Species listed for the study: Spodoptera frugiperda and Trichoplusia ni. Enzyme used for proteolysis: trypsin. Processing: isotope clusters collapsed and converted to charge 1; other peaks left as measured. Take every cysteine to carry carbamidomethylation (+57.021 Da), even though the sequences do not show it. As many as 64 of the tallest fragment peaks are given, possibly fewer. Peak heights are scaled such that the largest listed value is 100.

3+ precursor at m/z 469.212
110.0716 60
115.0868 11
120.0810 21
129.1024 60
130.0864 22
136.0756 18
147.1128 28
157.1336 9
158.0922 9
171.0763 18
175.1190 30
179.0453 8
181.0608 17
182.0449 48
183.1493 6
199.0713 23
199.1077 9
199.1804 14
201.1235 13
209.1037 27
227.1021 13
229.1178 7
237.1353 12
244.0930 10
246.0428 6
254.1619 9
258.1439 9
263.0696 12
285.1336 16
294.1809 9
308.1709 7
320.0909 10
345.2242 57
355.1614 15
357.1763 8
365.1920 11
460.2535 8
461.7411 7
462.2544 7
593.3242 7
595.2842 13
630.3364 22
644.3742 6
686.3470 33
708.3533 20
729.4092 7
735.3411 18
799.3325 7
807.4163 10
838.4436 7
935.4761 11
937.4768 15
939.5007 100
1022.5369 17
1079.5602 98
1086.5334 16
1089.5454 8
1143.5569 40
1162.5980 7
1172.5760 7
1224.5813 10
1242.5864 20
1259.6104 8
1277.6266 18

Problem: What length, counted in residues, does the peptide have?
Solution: Its length is 12 residues.

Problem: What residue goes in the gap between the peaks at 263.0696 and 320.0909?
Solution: The match is glycine (G): gap 57.0213, residue mass 57.0215.

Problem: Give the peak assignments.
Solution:
m/z 939.5007: y8
m/z 1079.5602: y10-CH4SO
m/z 345.2242: y3
m/z 1143.5569: y10
m/z 686.3470: y6
m/z 175.1190: y1
m/z 199.0713: b2-CH4SO
m/z 1022.5369: y9-CH4SO
m/z 1086.5334: y9
m/z 595.2842: internal PRPED
m/z 263.0696: b2
m/z 320.0909: b3
m/z 158.0922: y1-NH3
m/z 460.2535: y4
m/z 461.7411: y8-NH3^2

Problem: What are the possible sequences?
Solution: {"DM[Oxidation]GM[Oxidation]PRPEDIGR": "99%"}

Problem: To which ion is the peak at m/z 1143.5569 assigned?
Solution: m/z: 1143.5569 | Ion: y10 | Description: the last 10 residues (GMPRPEDIGR), charge 1+